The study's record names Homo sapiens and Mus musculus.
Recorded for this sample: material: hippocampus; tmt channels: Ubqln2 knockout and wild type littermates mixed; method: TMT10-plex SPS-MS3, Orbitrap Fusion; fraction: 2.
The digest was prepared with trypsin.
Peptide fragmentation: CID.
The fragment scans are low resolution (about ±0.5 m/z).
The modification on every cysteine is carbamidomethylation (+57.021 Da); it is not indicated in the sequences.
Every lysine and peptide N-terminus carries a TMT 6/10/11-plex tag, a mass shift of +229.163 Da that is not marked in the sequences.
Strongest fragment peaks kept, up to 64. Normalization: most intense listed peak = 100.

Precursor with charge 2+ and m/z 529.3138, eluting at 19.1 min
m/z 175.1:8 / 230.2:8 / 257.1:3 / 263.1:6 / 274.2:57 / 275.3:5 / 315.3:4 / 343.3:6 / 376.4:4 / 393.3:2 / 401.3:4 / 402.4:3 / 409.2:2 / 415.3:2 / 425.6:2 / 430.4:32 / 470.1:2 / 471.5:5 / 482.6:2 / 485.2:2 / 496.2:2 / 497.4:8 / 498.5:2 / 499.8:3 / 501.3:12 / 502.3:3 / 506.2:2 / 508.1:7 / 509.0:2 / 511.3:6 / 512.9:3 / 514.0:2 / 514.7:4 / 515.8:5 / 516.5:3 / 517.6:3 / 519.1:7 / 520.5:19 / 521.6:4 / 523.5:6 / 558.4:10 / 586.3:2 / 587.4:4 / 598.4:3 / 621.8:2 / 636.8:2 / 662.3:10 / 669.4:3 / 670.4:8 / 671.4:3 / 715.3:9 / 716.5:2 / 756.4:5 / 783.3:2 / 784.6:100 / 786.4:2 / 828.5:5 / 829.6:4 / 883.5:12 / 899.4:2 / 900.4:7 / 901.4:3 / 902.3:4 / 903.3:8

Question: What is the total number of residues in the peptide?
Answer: 7 residues long.

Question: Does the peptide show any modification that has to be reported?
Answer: Negative.

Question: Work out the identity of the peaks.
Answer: 175.1: y1, 274.2: y2, 315.3: a1, 343.3: b1, 471.5: b2, 520.5: p-H2O^2+, 558.4: b3, 587.4: y5, 715.3: y6, 716.5: y6 M+1, 784.6: b5, 883.5: b6

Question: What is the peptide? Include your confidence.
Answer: LQSPEVR (confidence 0.85)

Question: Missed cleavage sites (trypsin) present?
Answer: Count: 0.

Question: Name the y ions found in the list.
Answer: y1, y2, y5 and y6.